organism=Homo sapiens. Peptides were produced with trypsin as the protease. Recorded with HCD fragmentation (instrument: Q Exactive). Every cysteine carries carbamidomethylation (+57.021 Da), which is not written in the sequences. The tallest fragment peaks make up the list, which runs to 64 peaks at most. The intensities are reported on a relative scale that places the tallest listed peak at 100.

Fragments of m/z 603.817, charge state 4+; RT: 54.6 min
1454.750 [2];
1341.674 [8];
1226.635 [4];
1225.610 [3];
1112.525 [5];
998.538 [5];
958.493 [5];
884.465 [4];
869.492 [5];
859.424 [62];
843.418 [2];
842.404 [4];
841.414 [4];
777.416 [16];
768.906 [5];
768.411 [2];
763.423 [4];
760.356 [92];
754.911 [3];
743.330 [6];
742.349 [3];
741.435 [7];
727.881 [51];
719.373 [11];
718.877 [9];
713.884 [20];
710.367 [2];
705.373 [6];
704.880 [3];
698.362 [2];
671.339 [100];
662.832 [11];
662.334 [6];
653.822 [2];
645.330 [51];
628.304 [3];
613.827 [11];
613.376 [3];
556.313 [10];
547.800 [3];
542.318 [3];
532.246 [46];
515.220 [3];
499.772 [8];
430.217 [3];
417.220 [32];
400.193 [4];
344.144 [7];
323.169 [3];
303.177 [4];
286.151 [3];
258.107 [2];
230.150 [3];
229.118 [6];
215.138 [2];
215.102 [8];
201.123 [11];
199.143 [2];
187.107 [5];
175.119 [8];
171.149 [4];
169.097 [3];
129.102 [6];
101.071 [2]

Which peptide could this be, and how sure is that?
1. TKNRLQQELDDLVVDLDNQR (confidence 98%)

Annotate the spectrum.
101.071 Q immonium | 171.149 internal VV-CO | 175.119 y1 | 187.107 internal VD-CO | 199.143 internal VV | 201.123 internal LD-CO | 215.102 internal VD | 229.118 internal LD | 230.150 b2 | 258.107 internal QE | 286.151 y2-NH3 | 303.177 y2 | 323.169 y5^2 | 344.144 internal LDD | 400.193 y3-NH3 | 417.220 y3 | 430.217 y7^2 | 499.772 b8^2 | 515.220 y4-NH3 | 532.246 y4 | 547.800 b9-NH3^2 | 556.313 b9^2 | 613.376 b5 | 613.827 b10^2 | 628.304 y5-NH3 | 645.330 y5 | 662.334 b11-H2O^2 | 662.832 b11-NH3^2 | 671.339 b11^2 | 718.877 b12-H2O^2 | 719.373 b12-NH3^2 | 727.881 b12^2 | 741.435 b6 | 742.349 y6-H2O | 743.330 y6-NH3 | 760.356 y6 | 768.411 b13-H2O^2 | 768.906 b13-NH3^2 | 777.416 b13^2 | 841.414 y7-H2O | 842.404 y7-NH3 | 859.424 y7 | 869.492 b7 | 884.465 b15^2 | 958.493 y8 | 998.538 b8 | 1226.635 b10 | 1341.674 b11 | 1454.750 b12

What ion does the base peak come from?
It is b11^2 at m/z 671.339: the first 11 residues (TKNRLQQELDD), charge 2+.

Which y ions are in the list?
y1, y2, y3, y4, y5, y6, y7 and y8.